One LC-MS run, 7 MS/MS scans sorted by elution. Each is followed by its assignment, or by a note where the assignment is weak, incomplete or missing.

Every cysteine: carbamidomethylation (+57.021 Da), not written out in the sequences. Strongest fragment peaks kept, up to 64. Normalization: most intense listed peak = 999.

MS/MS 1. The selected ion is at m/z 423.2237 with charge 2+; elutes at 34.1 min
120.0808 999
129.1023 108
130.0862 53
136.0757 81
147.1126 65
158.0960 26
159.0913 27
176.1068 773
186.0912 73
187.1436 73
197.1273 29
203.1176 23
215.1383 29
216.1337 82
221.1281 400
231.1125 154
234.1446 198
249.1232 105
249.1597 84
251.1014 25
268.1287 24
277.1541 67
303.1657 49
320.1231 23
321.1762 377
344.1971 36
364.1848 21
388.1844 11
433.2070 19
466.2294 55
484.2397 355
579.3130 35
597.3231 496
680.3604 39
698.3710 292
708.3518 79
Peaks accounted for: 147.1126 -> y1 +K; 234.1446 -> y2 +S; 321.1762 -> y3 +S; 484.2397 -> y4 +Y; 597.3231 -> y5 +L; 698.3710 -> y6 +T; 249.1232 -> b2 +FT; 129.1023 -> y1-H2O; 130.0862 -> y1-NH3; 216.1337 -> y2-H2O; 303.1657 -> y3-H2O; 466.2294 -> y4-H2O; 579.3130 -> y5-H2O; 680.3604 -> y6-H2O; 231.1125 -> b2-H2O; 344.1971 -> b3-H2O; 221.1281 -> a2; 187.1436 -> internal TL-CO; 197.1273 -> internal TL-H2O; 215.1383 -> internal TL; 249.1597 -> internal LY-CO; 251.1014 -> internal YS; 277.1541 -> internal LY; 364.1848 -> internal LYS; 120.0808 -> immonium F; 136.0757 -> immonium Y
Best match: FTLYSSK
Estimated probability: 0.99

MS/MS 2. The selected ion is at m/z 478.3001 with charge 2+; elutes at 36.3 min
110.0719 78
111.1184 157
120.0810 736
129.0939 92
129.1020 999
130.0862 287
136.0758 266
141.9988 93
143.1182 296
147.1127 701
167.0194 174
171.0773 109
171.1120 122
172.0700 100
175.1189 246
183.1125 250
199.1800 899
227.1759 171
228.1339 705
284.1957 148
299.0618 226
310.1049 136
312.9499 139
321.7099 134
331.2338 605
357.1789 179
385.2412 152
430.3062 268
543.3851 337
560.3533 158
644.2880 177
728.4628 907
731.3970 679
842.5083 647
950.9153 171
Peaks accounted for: 147.1127 -> y1 +K; 331.2338 -> y3 +AL; 430.3062 -> y4 +V; 543.3851 -> y5 +L; 728.4628 -> y7 +GQ; 842.5083 -> y8 +N; 228.1339 -> b2 +IN; 129.1020 -> y1-H2O; 130.0862 -> y1-NH3; 284.1957 -> internal LVA
Best match: INGQLVALK
Estimated probability: 0.99

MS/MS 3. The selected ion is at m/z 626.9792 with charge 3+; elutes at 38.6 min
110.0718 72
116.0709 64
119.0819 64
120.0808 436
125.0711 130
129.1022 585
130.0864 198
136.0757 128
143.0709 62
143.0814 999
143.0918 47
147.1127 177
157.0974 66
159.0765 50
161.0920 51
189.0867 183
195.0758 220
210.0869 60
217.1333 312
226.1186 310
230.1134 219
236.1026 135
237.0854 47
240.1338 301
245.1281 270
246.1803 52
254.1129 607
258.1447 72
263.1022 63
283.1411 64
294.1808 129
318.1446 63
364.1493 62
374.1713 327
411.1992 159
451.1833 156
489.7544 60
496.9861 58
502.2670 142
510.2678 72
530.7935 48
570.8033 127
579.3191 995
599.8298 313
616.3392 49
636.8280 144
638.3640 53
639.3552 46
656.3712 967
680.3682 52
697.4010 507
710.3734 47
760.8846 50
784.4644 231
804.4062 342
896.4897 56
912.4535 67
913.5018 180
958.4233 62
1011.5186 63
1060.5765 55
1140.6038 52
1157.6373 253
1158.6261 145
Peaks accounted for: 147.1127 -> y1 +K; 246.1803 -> y2 +V; 656.3712 -> y6; 784.4644 -> y7 +K; 913.5018 -> y8 +E; 1060.5765 -> y9 +F; 530.7935 -> y9++; 1157.6373 -> y10 +P; 579.3191 -> y10++; 636.8280 -> y11++ +D; 710.3734 -> y12++ +F; 760.8846 -> y13++ +T; 804.4062 -> y14++ +S; 129.1022 -> y1-H2O; 130.0864 -> y1-NH3; 896.4897 -> y8-NH3; 1140.6038 -> y10-NH3; 570.8033 -> y10-NH3++; 254.1129 -> b2-H2O; 116.0709 -> a1; 161.0920 -> internal ST-CO; 189.0867 -> internal ST; 217.1333 -> internal PF-CO; 240.1338 -> internal EK-H2O; 245.1281 -> internal PF; 258.1447 -> internal EK; 263.1022 -> internal FD; 283.1411 -> internal PAN; 364.1493 -> internal TFD; 374.1713 -> internal PFE; 411.1992 -> internal PANQ; 451.1833 -> internal STFD; 502.2670 -> internal PFEK; 510.2678 -> internal PANQV; 120.0808 -> immonium F
Best match: (ac)-TQSTFDPFEKPANQVK
Estimated probability: 0.99

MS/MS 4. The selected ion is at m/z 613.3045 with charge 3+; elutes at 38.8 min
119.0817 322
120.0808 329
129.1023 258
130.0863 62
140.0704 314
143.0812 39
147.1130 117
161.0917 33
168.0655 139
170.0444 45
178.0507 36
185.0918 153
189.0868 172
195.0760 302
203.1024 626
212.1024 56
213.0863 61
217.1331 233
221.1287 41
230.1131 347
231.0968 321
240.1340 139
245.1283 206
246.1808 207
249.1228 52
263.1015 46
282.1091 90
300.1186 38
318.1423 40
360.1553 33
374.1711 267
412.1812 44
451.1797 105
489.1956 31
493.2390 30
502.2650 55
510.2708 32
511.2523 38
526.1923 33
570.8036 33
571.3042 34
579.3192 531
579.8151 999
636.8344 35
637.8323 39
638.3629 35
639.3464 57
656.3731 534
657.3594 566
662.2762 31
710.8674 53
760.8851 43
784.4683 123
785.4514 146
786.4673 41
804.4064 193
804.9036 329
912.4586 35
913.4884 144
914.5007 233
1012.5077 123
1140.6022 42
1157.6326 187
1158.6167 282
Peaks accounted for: 147.1130 -> y1 +K; 246.1808 -> y2 +V; 657.3594 -> y6; 785.4514 -> y7 +K; 914.5007 -> y8 +E; 1158.6167 -> y10 +PF; 579.8151 -> y10++; 710.8674 -> y12++ +FD; 804.9036 -> y14++ +ST; 230.1131 -> b2 +TQ; 129.1023 -> y1-H2O; 130.0863 -> y1-NH3; 1140.6022 -> y10-H2O; 570.8036 -> y10-H2O++; 571.3042 -> y10-NH3++; 212.1024 -> b2-H2O; 213.0863 -> b2-NH3; 300.1186 -> b3-NH3; 662.2762 -> b6-H2O; 360.1553 -> internal FDP; 374.1711 -> internal PFE; 412.1812 -> internal PANQ(deam); 489.1956 -> internal DPFE; 502.2650 -> internal PFEK; 511.2523 -> internal PANQ(deam)V; 120.0808 -> immonium F
Best match: TQSTFDPFEKPANQ(deam)VK
Estimated probability: 0.55
Other possibilities: TQSTFDPFEKPAN(deam)QVK, probability 0.35; TQ(deam)STFDPFEKPANQVK, probability 0.05
The peaks do not settle the modification site.

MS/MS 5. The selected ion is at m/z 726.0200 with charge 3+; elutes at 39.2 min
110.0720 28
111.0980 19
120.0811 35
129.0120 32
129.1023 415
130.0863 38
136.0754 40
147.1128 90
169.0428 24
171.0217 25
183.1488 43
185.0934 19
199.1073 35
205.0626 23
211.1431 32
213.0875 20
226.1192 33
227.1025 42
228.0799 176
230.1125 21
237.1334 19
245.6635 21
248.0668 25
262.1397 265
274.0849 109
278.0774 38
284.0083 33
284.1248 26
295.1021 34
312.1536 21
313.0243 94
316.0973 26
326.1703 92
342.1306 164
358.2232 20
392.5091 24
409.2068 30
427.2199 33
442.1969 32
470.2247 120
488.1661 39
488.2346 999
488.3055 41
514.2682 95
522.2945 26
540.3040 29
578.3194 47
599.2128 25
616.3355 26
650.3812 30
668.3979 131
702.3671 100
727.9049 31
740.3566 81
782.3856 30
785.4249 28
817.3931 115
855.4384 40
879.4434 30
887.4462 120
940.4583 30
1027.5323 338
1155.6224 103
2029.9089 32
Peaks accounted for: 147.1128 -> y1 +K; 262.1397 -> y2 +D; 488.2346 -> y4 +PE; 702.3671 -> y6 +TI; 817.3931 -> y7 +D; 409.2068 -> y7++; 1027.5323 -> y9 +PL; 514.2682 -> y9++; 1155.6224 -> y10 +K; 578.3194 -> y10++; 727.9049 -> y13++ +SVI; 785.4249 -> y14++ +D; 887.4462 -> y16++ +GM(ox); 2029.9089 -> b18; 129.1023 -> y1-H2O; 130.0863 -> y1-NH3; 470.2247 -> y4-H2O; 183.1488 -> internal PL-CO; 199.1073 -> internal PE-CO; 205.0626 -> internal GM(ox); 211.1431 -> internal PL; 227.1025 -> internal PE; 326.1703 -> internal PLD; 342.1306 -> internal PED; 427.2199 -> internal PLDT; 540.3040 -> internal PLDTI
Best match: NCQGM(ox)DSVIKPLDTIPEDK
Estimated probability: 0.90

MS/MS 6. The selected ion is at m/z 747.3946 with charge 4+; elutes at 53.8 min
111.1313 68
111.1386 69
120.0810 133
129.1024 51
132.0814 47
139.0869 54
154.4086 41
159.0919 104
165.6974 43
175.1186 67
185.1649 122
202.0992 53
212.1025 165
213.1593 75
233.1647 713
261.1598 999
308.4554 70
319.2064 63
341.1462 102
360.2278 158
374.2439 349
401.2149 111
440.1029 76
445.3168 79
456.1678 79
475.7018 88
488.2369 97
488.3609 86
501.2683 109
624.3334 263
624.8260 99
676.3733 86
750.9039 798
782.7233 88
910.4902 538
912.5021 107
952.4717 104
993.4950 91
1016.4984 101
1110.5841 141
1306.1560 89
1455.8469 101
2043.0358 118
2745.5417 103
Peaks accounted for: 175.1186 -> y1 +R; 401.2149 -> y3 +PE; 676.3733 -> y5 +FK; 910.4902 -> y7 +PH; 1110.5841 -> y9 +SL; 624.3334 -> y10++ +H; 750.9039 -> y13++ +PGV; 1016.4984 -> y17++; 261.1598 -> b2 +IF; 374.2439 -> b3 +L; 233.1647 -> a2; 185.1649 -> internal LV-CO; 212.1025 -> internal PN; 213.1593 -> internal LV; 341.1462 -> internal PNE; 360.2278 -> internal FLV; 456.1678 -> internal PNED; 120.0810 -> immonium F; 159.0919 -> immonium W
Best match: IFLVLGTPNEDTWPGVHSLPHFKPER
Estimated probability: 0.90

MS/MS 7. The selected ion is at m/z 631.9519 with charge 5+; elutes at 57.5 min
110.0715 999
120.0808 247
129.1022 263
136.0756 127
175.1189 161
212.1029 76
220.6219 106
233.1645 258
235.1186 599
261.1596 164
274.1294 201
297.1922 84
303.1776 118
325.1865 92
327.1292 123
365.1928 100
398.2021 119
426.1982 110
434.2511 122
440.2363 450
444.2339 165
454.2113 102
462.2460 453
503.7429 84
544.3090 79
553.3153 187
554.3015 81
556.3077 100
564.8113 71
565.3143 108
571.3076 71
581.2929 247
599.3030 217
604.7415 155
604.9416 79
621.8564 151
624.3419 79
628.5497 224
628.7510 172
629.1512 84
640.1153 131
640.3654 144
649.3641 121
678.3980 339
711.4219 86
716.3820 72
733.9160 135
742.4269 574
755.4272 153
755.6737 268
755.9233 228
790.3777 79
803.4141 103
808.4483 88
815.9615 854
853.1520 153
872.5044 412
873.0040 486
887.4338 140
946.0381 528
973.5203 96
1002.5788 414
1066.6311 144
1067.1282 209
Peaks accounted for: 175.1189 -> y1 +R; 303.1776 -> y2 +Q; 440.2363 -> y3 +H; 220.6219 -> y3++; 553.3153 -> y4 +I; 716.3820 -> y5 +Y; 803.4141 -> y6 +S; 973.5203 -> y8 +GL; 565.3143 -> y9++ +R; 621.8564 -> y10++ +L; 678.3980 -> y11++ +L; 742.4269 -> y12++ +Q; 815.9615 -> y13++ +F; 544.3090 -> y13+++; 872.5044 -> y14++ +L; 946.0381 -> y15++ +F; 1002.5788 -> y16++ +L; 1066.6311 -> y17++ +K; 711.4219 -> y17+++; 853.1520 -> y21+++; 235.1186 -> b2 +HP; 462.2460 -> b5 +GGL; 599.3030 -> b6 +H; 556.3077 -> y9-H2O++; 733.9160 -> y12-NH3++; 274.1294 -> b3-H2O; 444.2339 -> b5-H2O; 581.2929 -> b6-H2O; 454.2113 -> b9-H2O++; 503.7429 -> b10-H2O++; 434.2511 -> a5; 571.3076 -> a6; 628.5497 -> precursor-NH3^5; 212.1029 -> internal PGG; 233.1645 -> internal LF-CO; 261.1596 -> internal LF; 325.1865 -> internal PGGL; 327.1292 -> internal PDN; 365.1928 -> internal GGLH; 426.1982 -> internal PDNV; 110.0715 -> immonium H; 120.0808 -> immonium F; 136.0756 -> immonium Y; 628.7510 -> precursor-NH3^5 M+1; 873.0040 -> y14++ M+1; 1067.1282 -> y17++ M+1
Best match: HPGGLHPDNVKLFLFQLLRGLSYIHQR
Estimated probability: 0.99

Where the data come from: The biological material was derived from Homo sapiens. Protease for the digest: trypsin. The fragmentation method was HCD.